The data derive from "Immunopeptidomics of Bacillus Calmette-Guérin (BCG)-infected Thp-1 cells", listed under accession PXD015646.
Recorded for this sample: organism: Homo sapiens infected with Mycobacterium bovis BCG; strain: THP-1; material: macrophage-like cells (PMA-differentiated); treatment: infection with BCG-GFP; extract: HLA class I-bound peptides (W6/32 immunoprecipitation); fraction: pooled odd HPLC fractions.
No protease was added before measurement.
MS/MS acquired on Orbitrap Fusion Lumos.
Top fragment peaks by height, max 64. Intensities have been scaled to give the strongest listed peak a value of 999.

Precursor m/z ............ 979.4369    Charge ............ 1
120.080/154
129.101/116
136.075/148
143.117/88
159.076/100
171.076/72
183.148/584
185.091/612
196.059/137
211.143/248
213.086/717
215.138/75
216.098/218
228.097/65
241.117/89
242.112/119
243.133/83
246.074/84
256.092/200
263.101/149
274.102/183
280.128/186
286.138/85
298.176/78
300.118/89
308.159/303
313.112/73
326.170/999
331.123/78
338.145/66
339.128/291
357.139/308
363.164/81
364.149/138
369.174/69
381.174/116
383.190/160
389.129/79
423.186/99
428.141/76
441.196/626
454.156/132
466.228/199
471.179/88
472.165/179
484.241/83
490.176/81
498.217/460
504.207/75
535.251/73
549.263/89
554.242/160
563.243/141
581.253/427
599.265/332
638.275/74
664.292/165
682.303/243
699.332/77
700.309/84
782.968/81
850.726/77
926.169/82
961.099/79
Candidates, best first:
- DPIDGTTNF (0.99)
Precursor error: +0.2 ppm; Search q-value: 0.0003; Protein match: Inositol monophosphatase 1 (IMPA1, P29218); Neutral mass: 978.430 Da
Marked peaks: 120.080: imm(F); 159.076: internal-GT; 183.148: internal-PI-CO; 185.091: a2; 211.143: internal-PI; 213.086: b2; 216.098: internal-TN; 256.092: internal-DGT-H2O; 274.102: internal-DGT; 280.128: y2; 286.138: internal-IDG; 298.176: a3; 326.170: b3; 363.164: y3-H2O; 381.174: y3; 383.190: internal-PIDG; 423.186: b4-H2O; 441.196: b4; 484.241: internal-PIDGT; 498.217: b5; 581.253: b6-H2O; 599.265: b6; 682.303: b7-H2O; 700.309: b7